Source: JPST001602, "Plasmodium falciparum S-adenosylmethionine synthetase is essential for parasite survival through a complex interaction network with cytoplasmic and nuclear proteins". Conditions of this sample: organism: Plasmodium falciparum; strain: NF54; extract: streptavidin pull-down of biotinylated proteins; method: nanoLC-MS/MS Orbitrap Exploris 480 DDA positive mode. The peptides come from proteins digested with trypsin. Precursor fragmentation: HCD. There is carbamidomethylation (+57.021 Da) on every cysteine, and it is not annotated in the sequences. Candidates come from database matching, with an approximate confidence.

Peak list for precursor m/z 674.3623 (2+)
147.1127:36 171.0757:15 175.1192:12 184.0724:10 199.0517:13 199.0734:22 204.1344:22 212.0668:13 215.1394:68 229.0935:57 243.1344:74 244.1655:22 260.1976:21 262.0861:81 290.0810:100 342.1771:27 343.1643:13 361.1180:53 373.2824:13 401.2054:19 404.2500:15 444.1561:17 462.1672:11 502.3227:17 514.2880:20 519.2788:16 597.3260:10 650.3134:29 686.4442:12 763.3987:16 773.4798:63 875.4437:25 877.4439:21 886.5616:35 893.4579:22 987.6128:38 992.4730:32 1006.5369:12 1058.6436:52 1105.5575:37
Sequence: CEATLSALEIIK (prob. 0.99)
PTMs: only the fixed ones
Formula: C58H102N14O20S
Mass error: -1.1 ppm
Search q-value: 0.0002
Precursor neutral mass: 1346.710 Da
Order not shown by the fragments: C1-E2, A7-L8
Annotation:
ion	m/z
b_2	290.08
a_2	262.09
internal-TL	215.14
y_7	773.48
b_3	361.12
y_10	1058.64
y_9	987.61
y_1	147.11
y_8	886.56
y_2	260.20
internal-SALE	401.21
b_4-H2O	444.16
y_4	502.32
y_3	373.28
y_6	686.44
b_4	462.17
Likely also present: IEIDNLMDSIGK/2 at m/z 674.34, with y_2 204.13, b_2 243.13, y_4 404.25, y_5 519.28, y_7 763.40, y_8 877.44, y_9 992.47, y_10 1105.56